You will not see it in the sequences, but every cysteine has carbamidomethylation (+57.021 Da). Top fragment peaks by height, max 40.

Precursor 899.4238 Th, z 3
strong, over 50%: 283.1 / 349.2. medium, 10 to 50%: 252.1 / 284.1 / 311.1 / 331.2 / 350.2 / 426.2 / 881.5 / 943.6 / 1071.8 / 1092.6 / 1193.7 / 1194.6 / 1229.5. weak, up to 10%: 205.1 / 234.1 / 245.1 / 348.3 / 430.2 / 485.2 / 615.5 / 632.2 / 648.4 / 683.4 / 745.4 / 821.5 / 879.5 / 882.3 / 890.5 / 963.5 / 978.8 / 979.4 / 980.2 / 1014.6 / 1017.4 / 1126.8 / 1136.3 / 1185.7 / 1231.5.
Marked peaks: y(2)-H2O+ 234.1; y(2)+ 252.1; a(2)+ 283.1; b(2)+ 311.1; y(3)-H2O+ 331.2; y(3)+ 349.2; y(3)+ iso1 350.2; b(3)+ 426.2; y(4)+ 485.2; y(10)++ 615.5; y(5)+ 648.4; y(11)++ 683.4; y(13)++ 821.5; y(15)++ 943.6; y(8)+ 963.5; y(16)++ 979.4; y(17)++ 1014.6; y(18)++ 1071.8; y(9)+ 1092.6; y(19)++ 1136.3; y(20)++ 1193.7; y(10)+ 1229.5
Rank 1: YFDENAAEDFEK[Label:13C(6)15N(2)]HESVEYK[Label:13C(6)15N(2)]PPK[Label:13C(6)15N(2)]
How sure: near certain, 99%
PTMs: a heavy SILAC label on K12, a heavy SILAC label on K19 and a heavy SILAC label on K22
Calculated mass: 2695.2504 Da
Error: -0.3 ppm
Bonds covered: 15 of 21
Protein: Ubiquitin carboxyl-terminal hydrolase 15 (USP15, Q9Y4E8)
Location: 761-782
Organism: Homo sapiens
Stretches of unproven order: Y1-F2, E8-D9, F10-E11, S15-E17, P21-K22

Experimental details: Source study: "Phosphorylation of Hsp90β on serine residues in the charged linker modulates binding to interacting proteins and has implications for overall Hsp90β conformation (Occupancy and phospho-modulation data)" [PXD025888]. The sample material stems from Homo sapiens. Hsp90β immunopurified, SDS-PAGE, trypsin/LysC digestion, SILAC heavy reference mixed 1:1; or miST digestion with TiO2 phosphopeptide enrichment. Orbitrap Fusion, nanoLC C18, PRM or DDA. Instrument = Orbitrap Fusion. Fragment m/z values are accurate only to about 0.5.